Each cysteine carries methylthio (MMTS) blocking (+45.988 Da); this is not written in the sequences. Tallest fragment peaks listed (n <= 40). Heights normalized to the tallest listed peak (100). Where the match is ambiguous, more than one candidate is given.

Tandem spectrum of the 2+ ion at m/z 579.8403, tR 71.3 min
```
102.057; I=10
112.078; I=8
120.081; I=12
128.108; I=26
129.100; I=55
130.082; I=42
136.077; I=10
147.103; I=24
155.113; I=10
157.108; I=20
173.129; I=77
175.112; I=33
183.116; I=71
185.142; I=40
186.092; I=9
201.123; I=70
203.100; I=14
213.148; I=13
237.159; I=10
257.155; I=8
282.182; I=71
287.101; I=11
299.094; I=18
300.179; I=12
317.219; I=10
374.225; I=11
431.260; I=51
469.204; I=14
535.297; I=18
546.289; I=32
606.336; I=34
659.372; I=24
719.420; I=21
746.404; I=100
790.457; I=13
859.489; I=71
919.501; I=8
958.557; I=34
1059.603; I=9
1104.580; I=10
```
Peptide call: VTVLSIDGGGIK (0.99)
Modified residues: none | Molecular formula: C51H91N13O17 | Bonds covered: 8 of 11 | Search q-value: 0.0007 | Neutral mass: 1157.666 Da
Identified fragments: 317.219 [y3 +GIK], 431.260 [y5 +GG], 546.289 [y6 +D], 659.372 [y7 +I], 746.404 [y8 +S], 859.489 [y9 +L], 958.557 [y10 +V], 1059.603 [y11 +T], 201.123 [b2 +VT], 129.100 [y1-H2O], 282.182 [b3-H2O], 173.129 [a2]

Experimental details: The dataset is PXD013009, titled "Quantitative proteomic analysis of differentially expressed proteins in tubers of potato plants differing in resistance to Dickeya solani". Sampled organism(s): Solanum tuberosum. The study compares tuber proteomes of potato cultivars and diploid Solanum hybrid clones that are highly resistant or susceptible to the soft-rot bacterium Dickeya solani. Tubers were wounded and inoculated with bacteria, mock-inoculated with water, or left intact, and sampled 8 hours later for label-free proteomics. Proteins were digested with trypsin. Instrument of acquisition: Q Exactive.